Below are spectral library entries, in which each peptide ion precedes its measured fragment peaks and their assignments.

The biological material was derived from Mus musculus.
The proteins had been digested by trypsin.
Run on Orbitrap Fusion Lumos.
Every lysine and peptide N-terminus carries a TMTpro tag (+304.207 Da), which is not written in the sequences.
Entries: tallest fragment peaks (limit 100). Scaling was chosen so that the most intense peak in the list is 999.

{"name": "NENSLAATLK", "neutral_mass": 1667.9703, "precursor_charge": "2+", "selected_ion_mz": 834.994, "msms": [[110.071,156],[121.760,39],[138.055,49],[160.445,49],[173.150,67],[174.055,61],[175.119,128],[179.169,66],[191.158,55],[204.105,59],[222.155,49],[225.556,61],[226.118,88],[230.170,642],[232.177,116],[240.991,55],[259.746,70],[260.385,62],[272.171,128],[274.188,61],[295.202,63],[305.214,539,"intact tag"],[321.208,101],[323.225,119],[383.213,61],[388.288,184],[391.261,87,"a1"],[400.298,63],[404.284,96],[419.258,354,"b1"],[433.272,79],[451.321,999,"y1"],[476.277,83],[520.305,147,"a2"],[548.300,333,"b2"],[564.405,393,"y2"],[580.360,115],[589.449,82],[634.348,78,"a3"],[662.344,359,"b3"],[665.453,574,"y3"],[721.382,165,"a4"],[731.365,125,"b4-H2O"],[736.489,657,"y4"],[749.376,690,"b4"],[807.526,566,"y5"],[816.450,75],[825.988,100,"parent-H2O(2+)"],[844.450,197,"b5-H2O"],[862.460,788,"b5"],[900.217,78],[905.508,81,"a6"],[916.470,69,"b6-NH3"],[920.611,241,"y6"],[933.497,812,"b6"],[987.513,105,"b7-NH3"],[1004.534,730,"b7"],[1007.640,130,"y7"],[1077.583,77,"a8"],[1087.571,274,"b8-H2O"],[1099.302,70],[1105.581,427,"b8"],[1121.685,158,"y8"],[1200.652,197,"b9-H2O"],[1218.663,194,"b9"],[1364.777,142],[1439.824,144],[1473.797,80],[1491.820,157],[1493.846,95],[1507.847,191],[1508.837,521],[1511.850,410],[1651.961,200]]}
Probability correct: 99%